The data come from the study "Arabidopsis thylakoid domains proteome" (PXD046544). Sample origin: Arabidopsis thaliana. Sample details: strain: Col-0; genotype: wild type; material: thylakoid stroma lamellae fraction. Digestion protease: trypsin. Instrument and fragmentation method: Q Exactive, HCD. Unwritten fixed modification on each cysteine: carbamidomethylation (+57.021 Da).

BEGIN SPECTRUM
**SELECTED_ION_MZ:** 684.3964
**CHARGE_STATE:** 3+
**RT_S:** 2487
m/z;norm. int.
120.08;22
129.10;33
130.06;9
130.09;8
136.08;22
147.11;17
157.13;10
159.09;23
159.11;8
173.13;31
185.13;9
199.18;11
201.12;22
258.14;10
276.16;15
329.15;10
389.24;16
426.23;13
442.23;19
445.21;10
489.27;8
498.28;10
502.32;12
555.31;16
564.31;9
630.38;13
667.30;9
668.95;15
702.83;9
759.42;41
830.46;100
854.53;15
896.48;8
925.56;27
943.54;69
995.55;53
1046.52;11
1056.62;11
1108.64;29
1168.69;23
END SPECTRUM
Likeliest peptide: VKGPLSTPGSAIIAEQLIEK, probability 90%
Mods: none; Formula: C92H159N23O29; Error: -0.0 ppm; Intensity explained: 69%; Backbone bonds with an ion: 9 of 19; Order not fixed by the main ion series: V1-A11
Peak identities: 129.10: y1-H2O, 130.09: y1-NH3, 147.11: y1, 157.13: internal AI-CO, 173.13: internal LS-CO, 185.13: internal AI, 201.12: internal LS, 258.14: y2-H2O, 276.16: y2, 329.15: internal AEQ, 389.24: y3, 426.23: internal PGSAI, 442.23: internal IAEQ, 489.27: b11-H2O^2, 498.28: b11^2, 502.32: y4, 630.38: y5, 759.42: y6, 830.46: y7, 943.54: y8, 995.55: b11, 1056.62: y9, 1108.64: b12